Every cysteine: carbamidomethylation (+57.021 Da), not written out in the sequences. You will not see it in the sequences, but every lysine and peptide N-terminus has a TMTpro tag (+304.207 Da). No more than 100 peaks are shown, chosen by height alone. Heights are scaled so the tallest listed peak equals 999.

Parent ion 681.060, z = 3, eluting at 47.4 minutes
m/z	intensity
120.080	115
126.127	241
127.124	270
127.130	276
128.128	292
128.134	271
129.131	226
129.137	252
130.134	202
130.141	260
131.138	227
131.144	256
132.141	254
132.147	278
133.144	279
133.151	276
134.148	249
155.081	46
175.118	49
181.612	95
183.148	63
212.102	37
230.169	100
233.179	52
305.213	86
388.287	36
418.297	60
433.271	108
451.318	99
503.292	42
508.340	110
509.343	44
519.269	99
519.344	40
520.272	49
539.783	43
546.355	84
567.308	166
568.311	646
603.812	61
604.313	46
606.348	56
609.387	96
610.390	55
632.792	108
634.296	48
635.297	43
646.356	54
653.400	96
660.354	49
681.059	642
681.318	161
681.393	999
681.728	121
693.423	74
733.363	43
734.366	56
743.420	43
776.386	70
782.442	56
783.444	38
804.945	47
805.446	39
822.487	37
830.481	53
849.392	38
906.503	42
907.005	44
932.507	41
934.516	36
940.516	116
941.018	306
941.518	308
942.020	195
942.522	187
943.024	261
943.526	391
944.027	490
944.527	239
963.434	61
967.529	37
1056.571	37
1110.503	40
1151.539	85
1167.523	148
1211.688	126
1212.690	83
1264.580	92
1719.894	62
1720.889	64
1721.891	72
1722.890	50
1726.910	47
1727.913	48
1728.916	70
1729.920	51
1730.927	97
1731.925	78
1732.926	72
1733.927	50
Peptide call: QLFHPEQLITGK with a sodium ion in place of a proton (+21.982 Da); the site is not settled
Confidence in the match: 0.60
Lower-ranked matches: QIFHPEQLITGK + a sodium ion in place of a proton (+21.982 Da) (site open), 0.30
Neutral mass: 2040.158 Da
What each peak is under the best match: 681.393 precursor³⁺ iso1, 681.059 precursor³⁺, 128.128 reporter, 133.144 reporter, 132.147 reporter, 127.130 reporter, 133.151 reporter, 128.134 reporter, 127.124 reporter, 130.141 reporter, 131.144 reporter, 132.141 reporter, 129.137 reporter, 134.148 reporter, 126.127 reporter, 131.138 reporter, 129.131 reporter, 130.134 reporter, 1211.688 y8, 681.728 precursor³⁺ iso2, 120.080 imm(F), 508.340 y2, 433.271 b1, 451.318 y1, 609.387 y3, 305.213 cleaved tag, 546.355 b2, 1212.690 y8 iso1, 693.423 b3, 603.812 b7²⁺, 606.348 y8²⁺, 610.390 y3 iso1, 830.481 b4, 660.354 b8²⁺, 604.313 b7²⁺ iso1, 509.343 y2 iso1, 539.783 b6²⁺

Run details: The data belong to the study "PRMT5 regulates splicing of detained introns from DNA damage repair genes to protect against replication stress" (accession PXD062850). The sample was sourced from Homo sapiens. Experimental condition: material: Merkel cell carcinoma cells. Proteins were digested with trypsin. The spectra come from Orbitrap Eclipse, and fragmentation was by HCD.